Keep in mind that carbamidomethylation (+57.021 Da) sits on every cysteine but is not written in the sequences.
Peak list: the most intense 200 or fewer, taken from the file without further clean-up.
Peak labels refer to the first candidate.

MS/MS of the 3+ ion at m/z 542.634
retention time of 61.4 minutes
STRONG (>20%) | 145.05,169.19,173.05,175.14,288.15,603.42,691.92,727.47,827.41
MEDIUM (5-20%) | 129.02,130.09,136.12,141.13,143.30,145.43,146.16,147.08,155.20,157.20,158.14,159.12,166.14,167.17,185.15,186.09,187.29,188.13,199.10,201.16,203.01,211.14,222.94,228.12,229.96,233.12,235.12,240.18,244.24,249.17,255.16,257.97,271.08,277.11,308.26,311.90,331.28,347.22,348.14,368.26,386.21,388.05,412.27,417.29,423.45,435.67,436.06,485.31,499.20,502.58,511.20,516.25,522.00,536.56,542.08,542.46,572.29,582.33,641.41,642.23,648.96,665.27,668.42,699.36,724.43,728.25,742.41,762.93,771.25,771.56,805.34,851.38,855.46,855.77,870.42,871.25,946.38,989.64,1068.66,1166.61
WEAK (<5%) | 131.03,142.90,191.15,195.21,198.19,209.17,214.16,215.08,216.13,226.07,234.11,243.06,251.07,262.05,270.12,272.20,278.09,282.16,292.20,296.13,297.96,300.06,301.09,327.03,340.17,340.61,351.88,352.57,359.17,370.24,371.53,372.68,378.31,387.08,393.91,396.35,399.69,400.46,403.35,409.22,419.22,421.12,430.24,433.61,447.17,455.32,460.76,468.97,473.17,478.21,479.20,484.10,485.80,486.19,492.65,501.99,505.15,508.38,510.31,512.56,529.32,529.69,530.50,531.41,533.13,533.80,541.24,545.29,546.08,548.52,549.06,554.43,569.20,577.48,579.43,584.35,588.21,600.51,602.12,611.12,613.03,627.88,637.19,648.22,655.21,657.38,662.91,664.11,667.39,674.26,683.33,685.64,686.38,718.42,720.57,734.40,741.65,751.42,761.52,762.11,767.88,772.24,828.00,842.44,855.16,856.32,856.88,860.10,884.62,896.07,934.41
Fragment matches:
| m/z | ion |
|---|---|
| 145.05 | a2 |
| 157.20 | y1-H2O |
| 173.05 | b2 |
| 175.14 | y1 |
| 244.24 | b3 |
| 288.15 | y2 |
| 386.21 | y7^2 |
| 417.29 | y3 |
| 603.42 | y5 |
| 691.92 | y13^2 |
| 727.47 | y14^2 |
| 742.41 | b8 |
| 762.93 | y15^2 |
| 771.25 | y7 |
| 855.46 | b9 |
| 1068.66 | y10 |
Sequence: TAASARPSLPASVELR
Estimated confidence: 99%
Formula: C69H120N22O23
Bonds covered: 10 of 15
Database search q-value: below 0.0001
Protein match: NAD(P)-binding domain-containing protein (AB1Y20_008754, A0AB34IUB5)
Residues: 83-98
Observed mass: 1624.880 Da

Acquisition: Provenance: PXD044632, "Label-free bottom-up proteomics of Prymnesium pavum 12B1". This one is from Prymnesium parvum. Experimental condition: strain: 12B1; material: lyophilized cell pellet; extract: tryptic peptides (urea/SDS lysate). Peptides were generated by digestion with trypsin. Fragment spectra were generated by HCD and measured on Orbitrap Fusion. The fragment scans are low resolution (about ±0.5 m/z).